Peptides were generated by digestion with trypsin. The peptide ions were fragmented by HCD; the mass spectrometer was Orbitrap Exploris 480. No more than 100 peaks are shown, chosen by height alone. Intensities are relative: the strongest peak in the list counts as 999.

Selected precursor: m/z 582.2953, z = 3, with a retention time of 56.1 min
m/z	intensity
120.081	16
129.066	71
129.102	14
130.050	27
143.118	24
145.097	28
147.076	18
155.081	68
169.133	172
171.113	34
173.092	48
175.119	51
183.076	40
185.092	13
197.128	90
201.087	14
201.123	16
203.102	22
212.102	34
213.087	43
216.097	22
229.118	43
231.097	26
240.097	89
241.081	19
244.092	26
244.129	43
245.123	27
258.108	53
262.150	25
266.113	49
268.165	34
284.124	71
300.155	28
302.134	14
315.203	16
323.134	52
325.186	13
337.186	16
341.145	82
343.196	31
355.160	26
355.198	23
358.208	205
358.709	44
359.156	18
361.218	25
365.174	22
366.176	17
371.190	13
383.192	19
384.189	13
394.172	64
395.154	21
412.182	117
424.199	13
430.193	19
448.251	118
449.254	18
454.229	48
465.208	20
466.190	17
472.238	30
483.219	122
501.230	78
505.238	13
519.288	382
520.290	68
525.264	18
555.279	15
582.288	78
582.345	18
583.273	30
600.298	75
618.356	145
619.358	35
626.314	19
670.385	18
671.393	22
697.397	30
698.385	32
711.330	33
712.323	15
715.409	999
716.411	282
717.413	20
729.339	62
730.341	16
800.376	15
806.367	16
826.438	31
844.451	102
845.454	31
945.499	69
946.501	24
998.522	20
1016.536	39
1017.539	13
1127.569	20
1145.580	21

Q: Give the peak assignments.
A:
- y1, 175.119
- y2, 262.150
- y3, 361.218
- y4, 448.251
- y5, 519.288
- y6, 618.356
- y7, 715.409
- y7(2+), 358.208
- y8, 844.451
- y9, 945.499
- y10, 1016.536
- y11, 1145.580
- b2, 258.108
- b3, 359.156
- b4, 430.193
- b5, 501.230
- b6, 600.298
- b7, 729.339
- b8, 800.376
- y2-NH3, 245.123
- y7-H2O, 697.397
- y7-NH3, 698.385
- y8-H2O, 826.438
- y10-H2O, 998.522
- y11-H2O, 1127.569
- b2-H2O, 240.097
- b2-NH3, 241.081
- b3-H2O, 341.145
- b4-H2O, 412.182
- b5-H2O, 483.219
- b7-H2O, 711.330
- AV-CO internal, 143.118
- TA-CO internal, 145.097
- TA-H2O internal, 155.081
- PV-CO internal, 169.133
- AV internal, 171.113
- TA internal, 173.092
- EA-H2O internal, 183.076
- PV internal, 197.128
- EA internal, 201.087
- VE-CO internal, 201.123
- TE-CO internal, 203.102
- TE-H2O internal, 213.087
- VE internal, 229.118
- TE internal, 231.097
- TAA internal, 244.129
- PVA internal, 268.165
- EAT-H2O internal, 284.124
- AVE internal, 300.155
- EAT internal, 302.134
- TAAV internal, 343.196
- PVAS internal, 355.198
- AAVE internal, 371.190
- y7(2+)+i, 358.709
- y4+i, 449.254
- y5+i, 520.290
- y6+i, 619.358
- y7+i, 716.411
- y7+2i, 717.413
- b7+i, 730.341
- y8+i, 845.454
- y9+i, 946.501
- y10+i, 1017.539

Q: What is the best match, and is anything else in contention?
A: EQTAAVEATEPVASVSR
Est. probability: 0.99